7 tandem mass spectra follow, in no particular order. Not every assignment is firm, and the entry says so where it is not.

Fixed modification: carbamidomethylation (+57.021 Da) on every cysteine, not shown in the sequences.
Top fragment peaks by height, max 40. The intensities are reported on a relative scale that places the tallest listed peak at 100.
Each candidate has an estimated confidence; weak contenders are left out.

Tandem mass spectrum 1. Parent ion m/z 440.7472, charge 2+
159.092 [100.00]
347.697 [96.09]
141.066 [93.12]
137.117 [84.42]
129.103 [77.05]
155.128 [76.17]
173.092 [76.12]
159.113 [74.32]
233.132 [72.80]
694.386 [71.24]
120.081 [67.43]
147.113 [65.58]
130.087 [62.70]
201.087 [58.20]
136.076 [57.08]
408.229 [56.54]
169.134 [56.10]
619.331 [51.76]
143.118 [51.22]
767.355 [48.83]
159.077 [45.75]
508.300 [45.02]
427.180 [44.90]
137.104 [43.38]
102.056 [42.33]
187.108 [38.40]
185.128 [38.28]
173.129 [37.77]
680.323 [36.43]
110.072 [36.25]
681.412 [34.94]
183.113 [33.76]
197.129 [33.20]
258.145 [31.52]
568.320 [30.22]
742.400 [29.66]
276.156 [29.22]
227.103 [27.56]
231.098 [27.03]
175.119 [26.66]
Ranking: unassigned
Measured neutral mass: 879.480 Da

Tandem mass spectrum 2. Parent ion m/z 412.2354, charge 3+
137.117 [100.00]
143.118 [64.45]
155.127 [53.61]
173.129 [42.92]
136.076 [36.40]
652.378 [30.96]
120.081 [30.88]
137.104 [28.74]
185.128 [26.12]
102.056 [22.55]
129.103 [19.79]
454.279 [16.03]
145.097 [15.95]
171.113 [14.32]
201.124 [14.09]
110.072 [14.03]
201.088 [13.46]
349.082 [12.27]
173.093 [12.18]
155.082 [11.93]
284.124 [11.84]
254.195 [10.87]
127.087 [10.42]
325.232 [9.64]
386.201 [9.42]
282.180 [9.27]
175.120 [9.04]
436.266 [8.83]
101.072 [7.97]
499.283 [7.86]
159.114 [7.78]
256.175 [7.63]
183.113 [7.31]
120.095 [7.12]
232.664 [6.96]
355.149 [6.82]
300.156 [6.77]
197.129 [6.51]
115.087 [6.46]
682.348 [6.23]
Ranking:
- SLK[+8.0142]EESVEAVK[+8.0142] - 0.99
PTMs: a heavy SILAC label on K3 and a heavy SILAC label on K11 | Chemical formula: C40[13C]12H91N9[15N]4O20 | Measured neutral mass: 1233.684 Da | Order not shown by the fragments: S1-L2, K3-S6
Fragment assignments: {"155.13": "y1", "254.20": "y2", "325.23": "y3", "454.28": "y4", "201.12": "b2", "682.35": "b6", "137.12": "y1-H2O", "436.27": "y4-H2O", "183.11": "b2-H2O", "173.13": "a2", "300.16": "int VEA", "102.06": "imm(E)"}

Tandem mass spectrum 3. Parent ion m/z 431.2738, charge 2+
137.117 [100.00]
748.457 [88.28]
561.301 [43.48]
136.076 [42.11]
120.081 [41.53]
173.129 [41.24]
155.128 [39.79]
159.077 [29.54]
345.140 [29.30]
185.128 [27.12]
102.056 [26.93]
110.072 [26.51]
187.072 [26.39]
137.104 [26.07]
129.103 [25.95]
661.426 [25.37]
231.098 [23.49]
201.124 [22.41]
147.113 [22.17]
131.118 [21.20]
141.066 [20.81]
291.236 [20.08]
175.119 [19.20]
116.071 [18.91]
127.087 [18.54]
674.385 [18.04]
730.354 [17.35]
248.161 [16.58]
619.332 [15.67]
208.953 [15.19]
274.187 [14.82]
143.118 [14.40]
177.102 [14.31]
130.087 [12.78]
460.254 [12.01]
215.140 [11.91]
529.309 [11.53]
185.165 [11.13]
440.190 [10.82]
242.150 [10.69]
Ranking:
- LQESLK[+8.0142]K[+8.0142] - 0.75
Measured neutral mass: 860.533 Da
Fragment assignments: {"155.13": "y1", "291.24": "y2", "748.46": "y6", "242.15": "b2", "137.12": "y1-H2O", "102.06": "imm(E)"}

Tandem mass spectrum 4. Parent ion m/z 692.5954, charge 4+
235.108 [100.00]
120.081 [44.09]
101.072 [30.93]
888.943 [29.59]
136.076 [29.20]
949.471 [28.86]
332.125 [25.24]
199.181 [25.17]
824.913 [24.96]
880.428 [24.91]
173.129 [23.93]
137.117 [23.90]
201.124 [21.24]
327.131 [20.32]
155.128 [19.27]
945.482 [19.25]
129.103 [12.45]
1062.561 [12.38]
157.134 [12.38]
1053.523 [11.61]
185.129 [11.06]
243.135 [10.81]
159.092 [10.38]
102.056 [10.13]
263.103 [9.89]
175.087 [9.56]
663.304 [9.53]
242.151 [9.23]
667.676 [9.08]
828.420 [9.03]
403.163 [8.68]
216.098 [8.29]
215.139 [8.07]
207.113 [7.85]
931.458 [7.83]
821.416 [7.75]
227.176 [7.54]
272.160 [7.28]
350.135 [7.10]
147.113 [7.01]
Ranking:
- DFSALESQLQDTQELLQEENR[+10.0083]QK[+8.0142] - 0.90
PTMs: a heavy SILAC label on R21 and a heavy SILAC label on K23 | Chemical formula: C103[13C]12H185N27[15N]6O45 | Measured neutral mass: 2766.352 Da | Order not shown by the fragments: D1-F2, A4-E6, S7-Q8, D11-L15, E18-Q22
Fragment assignments: {"155.13": "y1", "821.42": "y6", "949.47": "y7", "1062.56": "y8", "824.91": "y13^2", "888.94": "y14^2", "945.48": "y15^2", "263.10": "b2", "350.14": "b3", "663.30": "b6", "137.12": "y1-H2O", "931.46": "y7-H2O", "880.43": "y14-NH3^2", "332.13": "b3-H2O", "403.16": "b4-H2O", "235.11": "a2", "157.13": "int AL-CO", "185.13": "int AL", "199.18": "int LL-CO", "215.14": "int LE-CO", "216.10": "int SQ", "227.18": "int LL", "242.15": "int QL", "243.14": "int LE", "272.16": "int SAL", "101.07": "imm(Q)", "102.06": "imm(E)", "120.08": "imm(F)"}

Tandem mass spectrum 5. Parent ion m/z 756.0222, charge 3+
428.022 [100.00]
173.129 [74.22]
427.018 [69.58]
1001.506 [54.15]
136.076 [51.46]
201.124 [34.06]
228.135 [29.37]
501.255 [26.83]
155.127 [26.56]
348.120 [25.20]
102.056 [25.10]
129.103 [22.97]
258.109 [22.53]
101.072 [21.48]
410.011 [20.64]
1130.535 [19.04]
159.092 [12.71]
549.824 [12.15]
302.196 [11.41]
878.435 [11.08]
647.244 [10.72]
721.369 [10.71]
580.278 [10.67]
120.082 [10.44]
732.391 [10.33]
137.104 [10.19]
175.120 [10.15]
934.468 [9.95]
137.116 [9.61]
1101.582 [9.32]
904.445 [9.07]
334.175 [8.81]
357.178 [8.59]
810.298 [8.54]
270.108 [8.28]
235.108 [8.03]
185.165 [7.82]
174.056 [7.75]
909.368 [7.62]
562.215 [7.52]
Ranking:
- DGSCGVAYVVQEPGDYEVSVK[+8.0142] - 0.90
PTMs: a heavy SILAC label on K21 | Chemical formula: C91[13C]6H148N22[15N]2O36S | Measured neutral mass: 2265.045 Da | Order not shown by the fragments: D1-A7, V10-Q11, G14-D15, Y16-V20
Fragment assignments: {"155.13": "y1", "732.39": "y6", "904.45": "y8", "1001.51": "y9", "501.26": "y9^2", "1130.54": "y10", "647.24": "b7", "810.30": "b8", "909.37": "b9", "137.12": "y1-H2O", "228.14": "int GVA", "270.11": "int PGD", "334.18": "int VAY", "562.22": "int PGDYE", "101.07": "imm(Q)", "102.06": "imm(E)", "136.08": "imm(Y)"}

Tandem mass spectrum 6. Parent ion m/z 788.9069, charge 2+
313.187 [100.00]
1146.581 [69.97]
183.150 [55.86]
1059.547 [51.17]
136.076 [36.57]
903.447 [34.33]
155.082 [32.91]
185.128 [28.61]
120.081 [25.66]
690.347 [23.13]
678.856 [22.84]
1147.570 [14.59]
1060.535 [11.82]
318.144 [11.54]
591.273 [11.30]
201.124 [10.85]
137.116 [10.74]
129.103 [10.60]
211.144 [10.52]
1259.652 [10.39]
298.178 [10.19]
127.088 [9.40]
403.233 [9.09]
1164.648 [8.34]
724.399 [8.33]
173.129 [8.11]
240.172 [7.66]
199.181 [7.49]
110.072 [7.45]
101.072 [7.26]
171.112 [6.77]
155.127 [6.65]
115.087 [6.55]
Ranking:
- YGPLSGVNVVYDQR[+10.0083] - 0.99
PTMs: a heavy SILAC label on R14 | Chemical formula: C64[13C]6H107N15[15N]4O22 | Measured neutral mass: 1575.799 Da | Order not shown by the fragments: Y1-G2, G6-V7, N8-V9, Y11-D12
Fragment assignments: {"185.13": "y1", "313.19": "y2", "591.27": "y4", "690.35": "y5", "903.45": "y7", "1059.55": "y9", "1146.58": "y10", "1259.65": "y11", "678.86": "y12^2", "318.14": "b3", "127.09": "int GP-CO", "155.08": "int GP", "173.13": "int LS-CO", "183.15": "int PL-CO", "201.12": "int LS", "211.14": "int PL", "298.18": "int PLS", "101.07": "imm(Q)", "136.08": "imm(Y)"}

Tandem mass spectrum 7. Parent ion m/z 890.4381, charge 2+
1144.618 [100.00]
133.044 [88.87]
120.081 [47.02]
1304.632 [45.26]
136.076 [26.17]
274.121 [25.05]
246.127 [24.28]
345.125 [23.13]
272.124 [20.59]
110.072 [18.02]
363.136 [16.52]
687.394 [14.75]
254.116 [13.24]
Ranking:
- TTCLCPNFVNTGFIK[+8.0142] - 0.90
PTMs: a heavy SILAC label on K15 | Chemical formula: C72[13C]6H122N18[15N]2O23S2 | Measured neutral mass: 1778.862 Da | Order not shown by the fragments: T1-C3, P6-V9, N10-K15
Fragment assignments: {"687.39": "y6", "1144.62": "y10", "1304.63": "y11", "363.14": "b3", "345.13": "b3-H2O", "246.13": "int CL-CO", "274.12": "int CL", "120.08": "imm(F)", "133.04": "imm(C(cam))"}

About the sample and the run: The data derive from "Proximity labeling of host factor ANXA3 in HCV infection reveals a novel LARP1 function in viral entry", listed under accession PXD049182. Sample conditions: organism: Homo sapiens; hepatitis C virus; strain: Huh7.5; material: cell lysate streptavidin pull-down; extract: biotinylated proteins, streptavidin enrichment, in-gel trypsin digest. Proteolysis: trypsin. These are HCD spectra acquired on Q Exactive.